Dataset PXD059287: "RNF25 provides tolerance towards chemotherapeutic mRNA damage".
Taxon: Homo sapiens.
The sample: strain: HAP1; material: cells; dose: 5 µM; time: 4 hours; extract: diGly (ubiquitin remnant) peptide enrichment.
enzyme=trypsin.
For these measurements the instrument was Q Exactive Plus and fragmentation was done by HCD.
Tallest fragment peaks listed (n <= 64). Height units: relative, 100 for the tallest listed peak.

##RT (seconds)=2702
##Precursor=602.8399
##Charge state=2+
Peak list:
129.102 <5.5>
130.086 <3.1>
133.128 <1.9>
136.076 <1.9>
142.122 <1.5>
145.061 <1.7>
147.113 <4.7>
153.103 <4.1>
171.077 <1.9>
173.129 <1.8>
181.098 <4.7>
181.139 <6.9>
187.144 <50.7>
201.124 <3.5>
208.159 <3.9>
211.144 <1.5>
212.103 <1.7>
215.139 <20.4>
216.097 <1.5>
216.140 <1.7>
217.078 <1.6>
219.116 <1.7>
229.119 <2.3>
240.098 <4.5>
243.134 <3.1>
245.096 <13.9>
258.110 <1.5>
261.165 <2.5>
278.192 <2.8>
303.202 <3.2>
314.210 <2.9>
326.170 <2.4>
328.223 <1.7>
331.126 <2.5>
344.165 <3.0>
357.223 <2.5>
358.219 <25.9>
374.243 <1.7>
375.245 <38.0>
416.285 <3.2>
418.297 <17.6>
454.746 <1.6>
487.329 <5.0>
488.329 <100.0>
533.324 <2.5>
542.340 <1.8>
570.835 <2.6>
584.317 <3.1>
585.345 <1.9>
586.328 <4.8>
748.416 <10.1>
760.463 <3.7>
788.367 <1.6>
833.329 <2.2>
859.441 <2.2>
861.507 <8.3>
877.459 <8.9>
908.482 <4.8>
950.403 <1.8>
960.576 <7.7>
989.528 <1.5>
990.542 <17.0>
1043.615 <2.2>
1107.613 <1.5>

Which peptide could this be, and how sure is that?
TILESQDPLGK[+4.0251] (99%)

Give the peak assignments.
133.128 (y1-H2O), 187.144 (a2), 208.159 (y2), 215.139 (b2), 216.140 (b2 iso1), 326.170 (DPL internal), 328.223 (b3), 331.126 (SQD internal), 418.297 (y4), 533.324 (y5), 748.416 (y7), 859.441 (y8-H2O), 877.459 (y8), 990.542 (y9)

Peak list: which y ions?
y2, y4, y5, y7, y8 and y9.

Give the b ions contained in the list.
b2 and b3.

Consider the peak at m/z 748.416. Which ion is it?
m/z 748.416 is due to y7, that is, the last 7 residues (SQDPLGK), charge 1+.

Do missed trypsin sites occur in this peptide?
Missed sites: 0.